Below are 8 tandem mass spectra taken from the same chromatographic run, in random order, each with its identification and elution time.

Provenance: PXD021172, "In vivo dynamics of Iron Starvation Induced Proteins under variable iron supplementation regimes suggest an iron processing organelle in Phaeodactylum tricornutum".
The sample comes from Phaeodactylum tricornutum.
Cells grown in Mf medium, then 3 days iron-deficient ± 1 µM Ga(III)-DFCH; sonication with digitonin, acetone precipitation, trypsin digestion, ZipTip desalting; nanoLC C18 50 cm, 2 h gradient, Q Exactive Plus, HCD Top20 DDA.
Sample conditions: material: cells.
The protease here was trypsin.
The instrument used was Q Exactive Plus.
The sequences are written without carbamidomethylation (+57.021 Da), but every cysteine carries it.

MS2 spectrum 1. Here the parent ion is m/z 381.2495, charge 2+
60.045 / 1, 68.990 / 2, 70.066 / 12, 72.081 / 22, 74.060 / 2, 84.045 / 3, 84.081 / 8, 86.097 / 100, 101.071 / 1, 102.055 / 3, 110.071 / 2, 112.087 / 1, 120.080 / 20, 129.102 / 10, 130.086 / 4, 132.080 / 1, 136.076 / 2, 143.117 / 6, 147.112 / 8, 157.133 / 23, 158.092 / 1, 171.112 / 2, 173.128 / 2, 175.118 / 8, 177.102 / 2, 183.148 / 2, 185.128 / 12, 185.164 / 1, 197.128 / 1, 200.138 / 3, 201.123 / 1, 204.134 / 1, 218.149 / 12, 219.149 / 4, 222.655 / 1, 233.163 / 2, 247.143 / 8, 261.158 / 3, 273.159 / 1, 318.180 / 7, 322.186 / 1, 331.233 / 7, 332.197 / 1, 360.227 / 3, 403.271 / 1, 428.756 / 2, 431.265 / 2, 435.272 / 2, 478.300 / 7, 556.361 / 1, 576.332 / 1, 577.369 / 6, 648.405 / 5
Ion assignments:
m/z 72.08: immonium V
m/z 84.08: immonium K-NH3
m/z 86.10: immonium L/I
m/z 120.08: immonium F
m/z 129.10: y1-H2O
m/z 130.09: y1-NH3
m/z 143.12: internal AV-CO
m/z 147.11: y1
m/z 157.13: a2
m/z 171.11: internal AV
m/z 185.13: b2
m/z 200.14: y2-H2O
m/z 201.12: y2-NH3
m/z 218.15: y2
m/z 219.15: internal VF-CO
m/z 233.16: internal FL-CO
m/z 247.14: internal VF
m/z 261.16: internal FL
m/z 318.18: internal AVF
m/z 331.23: y3
m/z 332.20: internal FLA
m/z 360.23: internal VFL
m/z 403.27: a4
m/z 431.27: b4
m/z 478.30: y4
m/z 577.37: y5
m/z 648.41: y6
Best hit: LAVFLAK
Certainty: confident
Could also be: none
Recorded at 40.6 min

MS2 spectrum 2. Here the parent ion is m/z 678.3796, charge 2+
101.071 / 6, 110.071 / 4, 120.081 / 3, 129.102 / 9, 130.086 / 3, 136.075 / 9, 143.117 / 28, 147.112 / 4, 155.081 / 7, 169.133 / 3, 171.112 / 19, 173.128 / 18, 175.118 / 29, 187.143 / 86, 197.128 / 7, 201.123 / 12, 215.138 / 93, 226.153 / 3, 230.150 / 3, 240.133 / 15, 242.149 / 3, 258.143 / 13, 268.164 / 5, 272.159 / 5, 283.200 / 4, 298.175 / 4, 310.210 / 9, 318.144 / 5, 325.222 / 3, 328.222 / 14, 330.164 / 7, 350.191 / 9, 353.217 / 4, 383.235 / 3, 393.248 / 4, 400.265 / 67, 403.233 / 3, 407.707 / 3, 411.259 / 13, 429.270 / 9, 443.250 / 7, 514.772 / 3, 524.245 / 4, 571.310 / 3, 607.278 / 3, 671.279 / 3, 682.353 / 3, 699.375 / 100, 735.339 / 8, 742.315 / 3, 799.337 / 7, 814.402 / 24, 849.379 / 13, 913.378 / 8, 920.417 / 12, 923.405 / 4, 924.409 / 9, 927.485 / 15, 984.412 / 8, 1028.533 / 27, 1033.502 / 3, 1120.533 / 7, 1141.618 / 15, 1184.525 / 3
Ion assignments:
m/z 175.12: y1
m/z 187.14: a2
m/z 197.13: b2-H2O
m/z 215.14: b2
m/z 226.15: internal PK
m/z 310.21: b3-H2O
m/z 328.22: b3
m/z 330.16: internal TLD
m/z 350.19: y6++
m/z 383.24: y3-NH3
m/z 400.27: y3
m/z 407.71: y7++
m/z 411.26: b4-H2O
m/z 429.27: b4
m/z 443.25: internal LTLD
m/z 514.77: y9++
m/z 571.31: y10++
m/z 682.35: y6-NH3
m/z 699.38: y6
m/z 814.40: y7
m/z 927.49: y8
m/z 1028.53: y9
m/z 1141.62: y10
Best hit: TLLTLDPSDPKR
Certainty: confident
Could also be: none
Recorded at 36.0 min

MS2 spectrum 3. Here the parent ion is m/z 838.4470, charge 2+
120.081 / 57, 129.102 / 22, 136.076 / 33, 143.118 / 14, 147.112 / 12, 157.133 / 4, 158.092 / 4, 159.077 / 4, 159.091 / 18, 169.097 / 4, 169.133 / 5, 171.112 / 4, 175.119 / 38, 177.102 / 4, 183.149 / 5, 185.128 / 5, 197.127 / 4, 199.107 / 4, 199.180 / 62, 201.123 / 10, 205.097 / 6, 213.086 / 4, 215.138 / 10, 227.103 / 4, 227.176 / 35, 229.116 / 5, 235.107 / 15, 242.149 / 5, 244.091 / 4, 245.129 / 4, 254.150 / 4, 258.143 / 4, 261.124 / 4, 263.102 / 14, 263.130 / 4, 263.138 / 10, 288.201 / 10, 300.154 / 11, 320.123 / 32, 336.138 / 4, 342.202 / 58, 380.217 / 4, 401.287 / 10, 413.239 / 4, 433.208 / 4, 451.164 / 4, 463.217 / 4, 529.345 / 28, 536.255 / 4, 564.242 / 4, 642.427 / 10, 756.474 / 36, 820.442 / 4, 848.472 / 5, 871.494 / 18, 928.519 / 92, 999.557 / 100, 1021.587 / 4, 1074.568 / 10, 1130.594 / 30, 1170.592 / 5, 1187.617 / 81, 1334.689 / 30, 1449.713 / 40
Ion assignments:
m/z 120.08: immonium F
m/z 143.12: internal IG-CO
m/z 157.13: internal AL-CO
m/z 158.09: y1-NH3
m/z 171.11: internal IG
m/z 175.12: y1
m/z 177.10: internal FG-CO
m/z 185.13: internal AL
m/z 199.18: a2
m/z 201.12: internal LD-CO
m/z 205.10: internal FG
m/z 227.18: b2
m/z 229.12: internal LD
m/z 235.11: internal DF-CO
m/z 242.15: internal IGA
m/z 244.09: internal AGD
m/z 263.10: internal DF
m/z 288.20: y2
m/z 320.12: internal DFG
m/z 336.14: internal FGM
m/z 342.20: b3
m/z 401.29: y3
m/z 433.21: internal LDFG
m/z 451.16: internal DFGM
m/z 529.35: y5
m/z 642.43: y6
m/z 756.47: y7
m/z 871.49: y8
m/z 928.52: y9
m/z 999.56: y10
m/z 1130.59: y11
m/z 1170.59: y12-NH3
m/z 1187.62: y12
m/z 1334.69: y13
m/z 1449.71: y14
Best hit: LLDFGMAGDNIGALLR
Certainty: confident
Could also be: none
Recorded at 79.4 min

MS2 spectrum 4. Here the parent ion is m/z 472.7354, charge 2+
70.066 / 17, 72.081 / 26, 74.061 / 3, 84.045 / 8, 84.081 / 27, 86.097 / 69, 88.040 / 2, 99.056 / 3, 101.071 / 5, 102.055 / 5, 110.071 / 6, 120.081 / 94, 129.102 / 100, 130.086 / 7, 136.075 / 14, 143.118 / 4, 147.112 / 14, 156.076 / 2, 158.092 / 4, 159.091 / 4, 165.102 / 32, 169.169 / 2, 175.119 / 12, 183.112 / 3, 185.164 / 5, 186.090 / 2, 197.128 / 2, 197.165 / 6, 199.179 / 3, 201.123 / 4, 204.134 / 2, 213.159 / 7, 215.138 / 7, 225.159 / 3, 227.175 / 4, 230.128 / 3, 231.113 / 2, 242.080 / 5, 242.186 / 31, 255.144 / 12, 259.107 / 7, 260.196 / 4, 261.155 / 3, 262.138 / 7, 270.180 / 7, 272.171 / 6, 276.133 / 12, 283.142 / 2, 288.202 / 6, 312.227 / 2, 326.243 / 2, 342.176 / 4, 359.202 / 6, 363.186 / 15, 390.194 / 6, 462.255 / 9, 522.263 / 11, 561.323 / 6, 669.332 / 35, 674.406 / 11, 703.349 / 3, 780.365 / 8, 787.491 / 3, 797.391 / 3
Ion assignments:
m/z 70.07: immonium P
m/z 84.05: immonium Q-NH3
m/z 101.07: immonium Q
m/z 120.08: immonium F
m/z 136.08: immonium Y
m/z 158.09: y1-NH3
m/z 175.12: y1
m/z 255.14: y2-NH3
m/z 259.11: b2-NH3
m/z 272.17: y2
m/z 276.13: b2
m/z 342.18: y3-NH3
m/z 359.20: y3
m/z 390.19: y6-H2O++
m/z 522.26: y4
m/z 669.33: y5
m/z 780.37: y6-NH3
m/z 797.39: y6
Best hit: FQFYSPR
Certainty: confident
Could also be: none
Recorded at 40.3 min

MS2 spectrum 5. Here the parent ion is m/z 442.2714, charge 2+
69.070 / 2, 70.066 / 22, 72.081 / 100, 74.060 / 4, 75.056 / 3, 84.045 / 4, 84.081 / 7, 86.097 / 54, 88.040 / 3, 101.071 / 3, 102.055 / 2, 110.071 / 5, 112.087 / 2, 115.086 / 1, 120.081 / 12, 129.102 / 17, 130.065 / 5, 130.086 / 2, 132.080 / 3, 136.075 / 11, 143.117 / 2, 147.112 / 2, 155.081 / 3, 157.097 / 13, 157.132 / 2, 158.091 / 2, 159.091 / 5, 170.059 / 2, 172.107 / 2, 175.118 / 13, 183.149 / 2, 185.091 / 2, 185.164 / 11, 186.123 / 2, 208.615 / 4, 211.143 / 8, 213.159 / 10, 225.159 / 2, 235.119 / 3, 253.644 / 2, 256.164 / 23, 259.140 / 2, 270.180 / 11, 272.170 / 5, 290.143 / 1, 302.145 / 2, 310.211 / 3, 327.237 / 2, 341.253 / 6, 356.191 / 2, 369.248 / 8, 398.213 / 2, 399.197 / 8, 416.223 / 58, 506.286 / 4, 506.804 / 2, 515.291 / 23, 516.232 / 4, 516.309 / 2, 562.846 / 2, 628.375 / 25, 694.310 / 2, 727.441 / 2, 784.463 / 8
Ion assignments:
m/z 70.07: immonium P
m/z 72.08: immonium V
m/z 86.10: immonium L/I
m/z 112.09: immonium R-NH3
m/z 129.10: a2
m/z 157.10: b2
m/z 158.09: y1-NH3
m/z 175.12: y1
m/z 185.09: internal PS
m/z 185.16: internal VL-CO
m/z 208.62: y4++
m/z 213.16: internal VL
m/z 256.16: b3
m/z 270.18: internal GVL
m/z 302.15: y3-NH3
m/z 310.21: internal LVP
m/z 341.25: a4
m/z 369.25: b4
m/z 398.21: y4-H2O
m/z 399.20: y4-NH3
m/z 416.22: y4
m/z 515.29: y5
m/z 628.38: y6
m/z 727.44: y7
m/z 784.46: y8
Best hit: VGVLVPSGR
Certainty: confident
Could also be: none
Recorded at 28.9 min

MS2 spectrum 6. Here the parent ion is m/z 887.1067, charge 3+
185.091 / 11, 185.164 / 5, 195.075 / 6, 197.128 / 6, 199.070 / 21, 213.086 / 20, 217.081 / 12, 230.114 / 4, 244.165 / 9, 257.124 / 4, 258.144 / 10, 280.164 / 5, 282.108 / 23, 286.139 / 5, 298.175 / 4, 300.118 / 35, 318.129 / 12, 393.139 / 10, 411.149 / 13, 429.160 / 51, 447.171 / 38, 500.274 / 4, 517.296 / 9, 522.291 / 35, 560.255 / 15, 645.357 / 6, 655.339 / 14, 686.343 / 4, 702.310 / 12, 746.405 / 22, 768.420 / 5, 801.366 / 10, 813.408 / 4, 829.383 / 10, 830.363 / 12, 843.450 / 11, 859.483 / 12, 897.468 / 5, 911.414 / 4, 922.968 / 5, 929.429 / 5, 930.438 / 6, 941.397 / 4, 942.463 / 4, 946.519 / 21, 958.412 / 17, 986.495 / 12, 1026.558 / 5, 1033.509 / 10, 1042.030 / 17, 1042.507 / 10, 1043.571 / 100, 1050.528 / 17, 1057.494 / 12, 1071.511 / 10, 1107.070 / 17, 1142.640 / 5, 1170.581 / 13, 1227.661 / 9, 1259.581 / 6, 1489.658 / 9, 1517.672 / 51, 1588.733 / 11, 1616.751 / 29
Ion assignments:
m/z 185.09: internal PS
m/z 197.13: internal VP
m/z 199.07: internal SE-H2O
m/z 213.09: b2-H2O
m/z 217.08: internal SE
m/z 230.11: internal TQ
m/z 257.12: internal QQ
m/z 258.14: y2-H2O
m/z 280.16: internal PSL-H2O
m/z 298.18: internal PSL
m/z 300.12: b3-H2O
m/z 318.13: b3
m/z 429.16: b4-H2O
m/z 447.17: b4
m/z 500.27: y4-NH3
m/z 517.30: y4
m/z 522.29: y9++
m/z 560.26: b5
m/z 645.36: y5
m/z 655.34: internal PSLTQQ
m/z 746.41: y6
m/z 859.48: y7
m/z 946.52: y8
m/z 986.50: y17++
m/z 1026.56: y9-NH3
m/z 1042.03: y18-NH3++
m/z 1043.57: y9
m/z 1050.53: y18++
m/z 1107.07: y19++
m/z 1142.64: y10
m/z 1259.58: b11
m/z 1517.67: b13
m/z 1588.73: a14
m/z 1616.75: b14
Best hit: [Acetyl]-STSEIQQDTAREEVPSLTQQIEK
Certainty: confident
Could also be: none
Recorded at 52.5 min

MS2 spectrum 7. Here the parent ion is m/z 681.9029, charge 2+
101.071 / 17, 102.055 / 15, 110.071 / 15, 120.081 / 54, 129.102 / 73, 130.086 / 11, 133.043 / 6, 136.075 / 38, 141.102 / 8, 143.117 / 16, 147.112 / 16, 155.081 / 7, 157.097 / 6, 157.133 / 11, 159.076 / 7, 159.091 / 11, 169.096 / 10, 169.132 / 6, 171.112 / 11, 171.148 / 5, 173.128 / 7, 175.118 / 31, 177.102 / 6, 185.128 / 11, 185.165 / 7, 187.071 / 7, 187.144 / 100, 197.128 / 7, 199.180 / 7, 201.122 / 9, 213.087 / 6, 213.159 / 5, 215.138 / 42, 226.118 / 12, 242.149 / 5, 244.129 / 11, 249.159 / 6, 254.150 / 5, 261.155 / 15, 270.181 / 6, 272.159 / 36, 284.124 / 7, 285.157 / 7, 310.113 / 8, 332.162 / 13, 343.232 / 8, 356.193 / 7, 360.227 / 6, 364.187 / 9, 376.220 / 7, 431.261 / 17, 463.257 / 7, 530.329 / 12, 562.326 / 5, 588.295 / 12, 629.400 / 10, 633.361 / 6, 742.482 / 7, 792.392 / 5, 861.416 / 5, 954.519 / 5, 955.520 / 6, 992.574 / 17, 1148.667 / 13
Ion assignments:
m/z 129.10: y1-H2O
m/z 130.09: y1-NH3
m/z 136.08: immonium Y
m/z 143.12: internal LG-CO
m/z 147.11: y1
m/z 157.10: internal GV
m/z 171.11: internal LG
m/z 185.17: internal LV-CO
m/z 187.14: a2
m/z 197.13: b2-H2O
m/z 213.16: internal LV
m/z 215.14: b2
m/z 244.13: y2-NH3
m/z 254.15: b3-H2O
m/z 261.16: y2
m/z 270.18: internal LGV
m/z 272.16: b3
m/z 285.16: internal AVN
m/z 360.23: y3
m/z 364.19: internal SYL
m/z 376.22: internal YLV
m/z 431.26: y4
m/z 463.26: internal VSYL
m/z 530.33: y5
m/z 629.40: y6
m/z 742.48: y7
m/z 992.57: y9
m/z 1148.67: y11
Best hit: TLGVSYLVVAVNK
Certainty: confident
Could also be: none
Recorded at 57.6 min

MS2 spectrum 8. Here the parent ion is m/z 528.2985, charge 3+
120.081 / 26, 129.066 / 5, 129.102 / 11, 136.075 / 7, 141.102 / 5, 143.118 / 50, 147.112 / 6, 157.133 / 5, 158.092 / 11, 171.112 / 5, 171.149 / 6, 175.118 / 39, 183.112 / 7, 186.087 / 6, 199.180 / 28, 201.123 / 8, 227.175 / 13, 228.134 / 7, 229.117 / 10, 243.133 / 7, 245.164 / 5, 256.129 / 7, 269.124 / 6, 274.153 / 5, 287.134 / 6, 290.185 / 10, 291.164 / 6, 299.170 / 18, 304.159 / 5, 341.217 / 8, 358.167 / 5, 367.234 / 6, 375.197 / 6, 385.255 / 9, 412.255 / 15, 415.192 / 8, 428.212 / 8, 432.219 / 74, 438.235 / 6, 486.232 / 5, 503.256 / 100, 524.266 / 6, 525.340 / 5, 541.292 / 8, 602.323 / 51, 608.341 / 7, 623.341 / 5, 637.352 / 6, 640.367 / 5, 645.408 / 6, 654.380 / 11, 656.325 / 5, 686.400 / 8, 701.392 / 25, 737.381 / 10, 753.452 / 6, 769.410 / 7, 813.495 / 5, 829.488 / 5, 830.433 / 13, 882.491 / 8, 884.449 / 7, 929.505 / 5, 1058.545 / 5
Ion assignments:
m/z 129.07: internal AG
m/z 143.12: internal VA-CO
m/z 158.09: y1-NH3
m/z 171.11: internal VA
m/z 175.12: y1
m/z 186.09: internal NA
m/z 199.18: a2
m/z 201.12: internal EV-CO
m/z 227.18: b2
m/z 228.13: internal LN
m/z 229.12: internal EV
m/z 243.13: internal LE
m/z 287.13: y2-NH3
m/z 299.17: internal LNA
m/z 304.16: y2
m/z 341.22: b3
m/z 358.17: y3-NH3
m/z 375.20: y3
m/z 412.26: b4
m/z 415.19: y4-NH3
m/z 428.21: internal NALE
m/z 432.22: y4
m/z 486.23: y5-NH3
m/z 503.26: y5
m/z 525.34: b5
m/z 602.32: y6
m/z 637.35: b6-NH3
m/z 654.38: b6
m/z 701.39: y7
m/z 753.45: b7
m/z 830.43: y8
m/z 882.49: b8
m/z 929.51: y9
m/z 1058.55: y10
Best hit: ILNALEVEVVAGAER
Certainty: confident
Could also be: none
Recorded at 60.1 min